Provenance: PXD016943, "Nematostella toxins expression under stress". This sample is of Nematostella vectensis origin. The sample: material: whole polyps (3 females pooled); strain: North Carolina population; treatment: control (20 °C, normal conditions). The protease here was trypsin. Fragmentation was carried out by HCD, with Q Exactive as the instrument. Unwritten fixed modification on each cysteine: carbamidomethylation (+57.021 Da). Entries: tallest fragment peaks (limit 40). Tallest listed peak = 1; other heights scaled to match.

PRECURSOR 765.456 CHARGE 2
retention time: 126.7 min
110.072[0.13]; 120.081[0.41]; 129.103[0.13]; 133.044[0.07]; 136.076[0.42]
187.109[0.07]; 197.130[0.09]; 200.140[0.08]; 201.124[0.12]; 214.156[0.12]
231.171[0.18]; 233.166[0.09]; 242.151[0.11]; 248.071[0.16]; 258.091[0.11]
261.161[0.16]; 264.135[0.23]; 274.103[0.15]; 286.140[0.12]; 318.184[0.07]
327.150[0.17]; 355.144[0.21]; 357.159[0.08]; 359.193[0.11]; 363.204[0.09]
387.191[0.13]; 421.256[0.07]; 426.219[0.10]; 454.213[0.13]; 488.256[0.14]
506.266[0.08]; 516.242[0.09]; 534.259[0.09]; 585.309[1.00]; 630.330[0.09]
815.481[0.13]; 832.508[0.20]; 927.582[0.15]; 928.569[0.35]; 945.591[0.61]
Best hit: QILGIHGLLPPCVI - good
Modified residues: only the fixed ones
Elemental formula: C71H120N18O17S
Bonds covered: 5 of 13
Measured neutral mass: 1528.897 Da
Termini: one end was not made by the enzyme
Peak labels: {"585.309": "y5", "945.591": "b9", "928.569": "b9-NH3", "355.144": "PPC internal", "832.508": "b8", "231.171": "y2", "927.582": "b9-H2O", "488.256": "y4", "815.481": "b8-NH3", "454.213": "PPCV internal", "110.072": "immonium H", "214.156": "a2", "242.151": "b2", "258.091": "PC internal", "357.159": "PCV internal", "421.256": "LGIH internal", "133.044": "immonium C(cam)"}